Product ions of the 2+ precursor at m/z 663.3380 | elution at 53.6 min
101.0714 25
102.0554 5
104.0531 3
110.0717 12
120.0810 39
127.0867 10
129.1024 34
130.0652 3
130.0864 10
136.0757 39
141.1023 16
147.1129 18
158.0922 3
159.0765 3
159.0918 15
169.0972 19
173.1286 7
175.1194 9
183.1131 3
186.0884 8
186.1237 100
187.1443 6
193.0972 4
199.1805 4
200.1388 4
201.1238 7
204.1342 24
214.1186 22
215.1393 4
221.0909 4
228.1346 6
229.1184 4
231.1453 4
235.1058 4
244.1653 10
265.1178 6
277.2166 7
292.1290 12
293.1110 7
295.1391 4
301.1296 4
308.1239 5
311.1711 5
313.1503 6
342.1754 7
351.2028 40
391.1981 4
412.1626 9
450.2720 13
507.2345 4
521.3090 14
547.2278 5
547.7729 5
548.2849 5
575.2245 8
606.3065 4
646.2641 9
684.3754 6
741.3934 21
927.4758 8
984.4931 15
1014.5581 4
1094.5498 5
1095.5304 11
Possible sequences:
- NVQGWGYAVFGK (confidence 99%)
Calculated mass: 1324.6564 Da | Bond coverage: 10 of 11 | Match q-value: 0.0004 | Neutral mass: 1324.661 Da | Order not shown by the fragments: N1-V2
Interpreted peaks:
- immonium Q, 101.0714
- immonium F, 120.0810
- y1-H2O, 129.1024
- y1-NH3, 130.0864
- immonium Y, 136.0757
- y1, 147.1129
- int(QG-CO), 158.0922
- immonium W, 159.0918
- int(QG), 186.0884
- a2, 186.1237
- int(GY-CO), 193.0972
- int(VQ-CO), 200.1388
- y2, 204.1342
- b2, 214.1186
- int(GY), 221.0909
- int(VQ), 228.1346
- int(YA), 235.1058
- int(GYA), 292.1290
- int(GWG), 301.1296
- b3, 342.1754
- y3, 351.2028
- int(GYAV), 391.1981
- y4, 450.2720
- y5, 521.3090
- y6, 684.3754
- y7, 741.3934
- y8, 927.4758
- y9, 984.4931
- y10-NH3, 1095.5304

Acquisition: enzyme=trypsin. Run on Q Exactive HF, fragmented with HCD.